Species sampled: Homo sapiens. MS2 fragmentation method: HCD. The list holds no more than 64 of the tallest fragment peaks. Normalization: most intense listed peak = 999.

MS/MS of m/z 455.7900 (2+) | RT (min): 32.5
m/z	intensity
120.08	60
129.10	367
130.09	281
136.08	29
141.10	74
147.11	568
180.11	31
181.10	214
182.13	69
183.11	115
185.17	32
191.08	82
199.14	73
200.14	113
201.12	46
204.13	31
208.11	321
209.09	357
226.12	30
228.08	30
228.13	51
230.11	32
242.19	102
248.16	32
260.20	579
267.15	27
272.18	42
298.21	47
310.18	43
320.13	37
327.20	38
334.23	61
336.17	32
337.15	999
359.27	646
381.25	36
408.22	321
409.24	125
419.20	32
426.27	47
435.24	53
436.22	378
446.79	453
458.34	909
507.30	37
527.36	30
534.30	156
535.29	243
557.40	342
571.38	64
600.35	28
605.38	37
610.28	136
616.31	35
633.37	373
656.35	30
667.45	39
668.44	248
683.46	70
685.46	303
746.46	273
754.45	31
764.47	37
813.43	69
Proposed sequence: QPQVVVLK, probability 99%
Formula: C42H75N11O11 | Calculated mass: 909.5648 Da | Precursor error: +0.8 ppm | Explained intensity: 79% | Backbone bonds with an ion: 6 of 7 | Protein's organism: Homo sapiens | Measured neutral mass: 909.565 Da | Residues whose order the peaks leave open: Q1-P2
Peak assignments:
147.11 → y1+
260.20 → y2+
359.27 → y3+
458.34 → y4+
557.40 → y5+
685.46 → y6+
226.12 → b2+
764.47 → b7+
129.10 → y1-H2O+
130.09 → y1-NH3+
242.19 → y2-H2O+
668.44 → y6-NH3+
208.11 → b2-H2O+
209.09 → b2-NH3+
336.17 → b3-H2O+
337.15 → b3-NH3+
435.24 → b4-H2O+
436.22 → b4-NH3+
534.30 → b5-H2O+
535.29 → b5-NH3+
633.37 → b6-H2O+
746.46 → b7-H2O+
446.79 → prec-H2O++
199.14 → internal-VV
200.14 → internal-QV-CO
228.13 → internal-QV
298.21 → internal-VVV
327.20 → internal-QVV
426.27 → internal-QVVV